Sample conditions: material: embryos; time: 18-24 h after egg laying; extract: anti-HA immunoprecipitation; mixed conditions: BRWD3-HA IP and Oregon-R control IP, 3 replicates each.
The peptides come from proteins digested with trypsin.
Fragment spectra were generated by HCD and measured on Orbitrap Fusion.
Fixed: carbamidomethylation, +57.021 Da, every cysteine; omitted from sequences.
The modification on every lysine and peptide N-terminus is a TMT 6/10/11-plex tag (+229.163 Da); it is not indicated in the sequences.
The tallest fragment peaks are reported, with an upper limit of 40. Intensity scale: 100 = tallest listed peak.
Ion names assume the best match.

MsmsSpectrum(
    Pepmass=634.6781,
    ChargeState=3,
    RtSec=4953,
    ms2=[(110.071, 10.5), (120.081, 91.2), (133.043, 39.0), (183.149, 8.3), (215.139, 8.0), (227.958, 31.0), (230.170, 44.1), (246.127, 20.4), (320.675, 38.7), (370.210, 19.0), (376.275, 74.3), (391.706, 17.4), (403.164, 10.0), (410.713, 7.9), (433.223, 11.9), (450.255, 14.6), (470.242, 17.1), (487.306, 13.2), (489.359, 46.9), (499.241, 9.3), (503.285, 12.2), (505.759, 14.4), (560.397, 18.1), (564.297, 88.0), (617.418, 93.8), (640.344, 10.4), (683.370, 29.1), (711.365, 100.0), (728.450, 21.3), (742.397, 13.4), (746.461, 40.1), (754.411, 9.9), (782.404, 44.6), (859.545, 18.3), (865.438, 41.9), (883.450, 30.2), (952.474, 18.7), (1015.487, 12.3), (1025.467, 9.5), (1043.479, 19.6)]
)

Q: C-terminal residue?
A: That is lysine (K).

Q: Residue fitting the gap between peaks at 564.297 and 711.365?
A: Between the peaks lies a gap of 147.068, matching phenylalanine (F), for which the residue mass is 147.068.

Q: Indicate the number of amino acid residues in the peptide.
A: It contains 13 residues.

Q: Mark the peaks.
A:
376.275: y1 +K
489.359: y2 +L
560.397: y3 +A
617.418: y4 +G
746.461: y5 +E
859.545: y6 +L
450.255: b2 +GY
564.297: b3 +N
711.365: b4 +F
782.404: b5 +A
883.450: b6 +T
1043.479: b7 +C
728.450: y5-H2O
865.438: b6-H2O
1025.467: b7-H2O
683.370: a4
754.411: a5
1015.487: a7
403.164: CLE internal
120.081: imm. F
133.043: imm. C(cam)
230.170: whole tag

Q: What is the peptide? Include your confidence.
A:
1. GYNFATCLEGALK	99%

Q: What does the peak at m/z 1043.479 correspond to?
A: Assignment for m/z 1043.479: b7, i.e. the first 7 residues (GYNFATC), charge 1+.